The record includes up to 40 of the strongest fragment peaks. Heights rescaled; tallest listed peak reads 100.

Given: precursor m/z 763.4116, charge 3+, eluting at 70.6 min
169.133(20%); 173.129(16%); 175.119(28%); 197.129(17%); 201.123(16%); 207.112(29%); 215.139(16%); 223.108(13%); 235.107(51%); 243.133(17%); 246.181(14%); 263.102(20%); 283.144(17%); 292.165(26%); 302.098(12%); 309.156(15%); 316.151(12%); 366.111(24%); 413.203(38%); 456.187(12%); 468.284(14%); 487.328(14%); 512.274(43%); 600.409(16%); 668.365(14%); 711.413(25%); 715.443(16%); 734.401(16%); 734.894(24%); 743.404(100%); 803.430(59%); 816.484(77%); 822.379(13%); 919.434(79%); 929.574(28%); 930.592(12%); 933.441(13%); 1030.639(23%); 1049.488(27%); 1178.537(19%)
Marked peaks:
y2 +VK 246.181
y5 +AGL 487.328
y6 +I 600.409
y7 +D 715.443
y8 +T 816.484
y9 +I 929.574
y14²⁺ 743.404
b2 +YK 292.165
b7 803.430
y14-H2O²⁺ 734.401
y14-NH3²⁺ 734.894
int PPN 309.156
int VSE 316.151
int PVSE 413.203
int PVSEV 512.274
What it could be: {"YKPVSEVPPNM[Oxidation]TITDIAGLVK": "good"}
Chemical formula: C103H170N24O32S
Theoretical neutral mass: 2287.2134 Da
Error: -0.2 ppm
Share of listed intensity explained: 48%
Cleavages seen: 8 of 20
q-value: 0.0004
Protein match: Obg-like ATPase 1 (OLA1, D8LSE9)
Protein positions: 79-99
Species: Ectocarpus siliculosus
Precursor neutral mass: 2287.213 Da

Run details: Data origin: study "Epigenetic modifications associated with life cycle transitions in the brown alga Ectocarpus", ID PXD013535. In terms of species, the sample is from Ectocarpus siliculosus. The sample: strain: Ec32; material: histones from isolated nuclei; extract: acid-extracted histones, SDS-PAGE gel band, protease digest. Enzyme used for proteolysis: trypsin. Which instrument and fragmentation? Q Exactive HF-X and HCD.